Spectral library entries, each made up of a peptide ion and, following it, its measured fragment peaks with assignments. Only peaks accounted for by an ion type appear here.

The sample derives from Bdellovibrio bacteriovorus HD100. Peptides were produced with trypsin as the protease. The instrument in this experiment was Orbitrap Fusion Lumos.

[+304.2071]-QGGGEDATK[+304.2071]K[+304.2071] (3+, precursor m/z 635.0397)
peak 305.214 38 [tag ion]
peak 405.278 16 [a(1)]
peak 433.273 73 [b(1)]
peak 442.315 12 [y(2)²⁺]
peak 451.319 63 [y(1)]
peak 490.295 14 [b(2)]
peak 492.838 20 [y(3)²⁺]
peak 528.357 100 [y(4)²⁺]
peak 547.316 14 [b(3)]
peak 585.871 18 [y(5)²⁺]
peak 604.337 12 [b(4)]
peak 629.038 22 [prec-H2O³⁺]
peak 705.385 9 [a(5)]
peak 707.414 15 [y(8)²⁺]
peak 726.901 25 [b(9)²⁺]
peak 733.377 23 [b(5)]
peak 735.922 81 [y(9)²⁺]
peak 848.405 91 [b(6)]
peak 919.447 25 [b(7)]
peak 1020.500 18 [b(8)]
peak 1055.707 14 [y(4)]
peak 1470.851 14 [y(9)]
Estimated confidence: 99%

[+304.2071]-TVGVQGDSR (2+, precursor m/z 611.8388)
peak 244.140 2 [y(2)-H2O]
peak 245.124 6 [y(2)-NH3]
peak 262.151 100 [y(2)]
peak 301.113 2 [internal QGD]
peak 305.214 2 [tag ion]
peak 360.151 2 [y(3)-NH3]
peak 378.267 3 [a(1)]
peak 406.262 16 [b(1)]
peak 417.172 2 [y(4)-NH3]
peak 434.199 3 [y(4)]
peak 477.335 2 [a(2)]
peak 487.320 3 [b(2)-H2O]
peak 505.330 8 [b(2)]
peak 545.230 4 [y(5)-NH3]
peak 562.258 3 [y(5)]
peak 562.352 19 [b(3)]
peak 602.831 7 [prec-H2O²⁺]
peak 633.426 5 [a(4)]
peak 661.329 2 [y(6)]
peak 661.420 16 [b(4)]
peak 701.321 1 [y(7)-NH3]
peak 718.346 7 [y(7)]
peak 761.483 1 [a(5)]
peak 789.477 8 [b(5)]
peak 800.389 2 [y(8)-NH3]
peak 817.415 9 [y(8)]
peak 846.500 3 [b(6)]
peak 944.502 2 [b(7)-NH3]
peak 961.526 33 [b(7)]
Estimated confidence: 99%